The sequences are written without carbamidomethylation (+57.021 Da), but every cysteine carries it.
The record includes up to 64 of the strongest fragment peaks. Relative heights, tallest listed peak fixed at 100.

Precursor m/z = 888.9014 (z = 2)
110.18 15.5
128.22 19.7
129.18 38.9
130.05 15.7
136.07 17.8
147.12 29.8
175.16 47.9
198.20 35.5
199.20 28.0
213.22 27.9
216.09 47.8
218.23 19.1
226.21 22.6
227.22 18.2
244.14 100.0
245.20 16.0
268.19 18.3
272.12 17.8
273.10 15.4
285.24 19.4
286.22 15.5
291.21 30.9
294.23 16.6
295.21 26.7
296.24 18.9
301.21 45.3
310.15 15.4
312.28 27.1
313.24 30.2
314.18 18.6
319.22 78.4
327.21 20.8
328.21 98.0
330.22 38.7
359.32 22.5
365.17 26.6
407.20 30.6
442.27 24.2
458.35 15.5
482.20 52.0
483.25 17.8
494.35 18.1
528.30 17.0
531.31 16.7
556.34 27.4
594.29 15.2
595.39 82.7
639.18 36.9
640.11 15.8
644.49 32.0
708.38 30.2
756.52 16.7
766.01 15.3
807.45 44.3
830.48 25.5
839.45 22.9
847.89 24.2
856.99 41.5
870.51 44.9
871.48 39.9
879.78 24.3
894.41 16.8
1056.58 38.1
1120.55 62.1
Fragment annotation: y1 (147.12); y2 (218.23); y3 (365.17); y4 (494.35); y5 (595.39); y6 (708.38); y7 (807.45); y8 (894.41); y10 (1120.55); b2 (216.09); b3 (330.22); y1-H2O (129.18); b2-H2O (198.20); b6-H2O (639.18); prec-H2O^2+ (879.78); b6-H2O isotope (640.11)
Sequences that fit:
1. QSNPDDPESVLTEM(ox)AK (0.80)
2. QSNPDDPESVLTEMSK (0.20)
The evidence is split between these peptides.
Precursor neutral mass: 1775.788 Da

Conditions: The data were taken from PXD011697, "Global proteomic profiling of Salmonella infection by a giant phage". Experimental condition: organism: Salmonella enterica serovar Typhimurium; material: cells; medium: M9CA medium with glucose. enzyme=trypsin. Instrument of acquisition: Orbitrap Fusion Lumos. Low-resolution MS/MS; allow 0.5 m/z on fragment masses.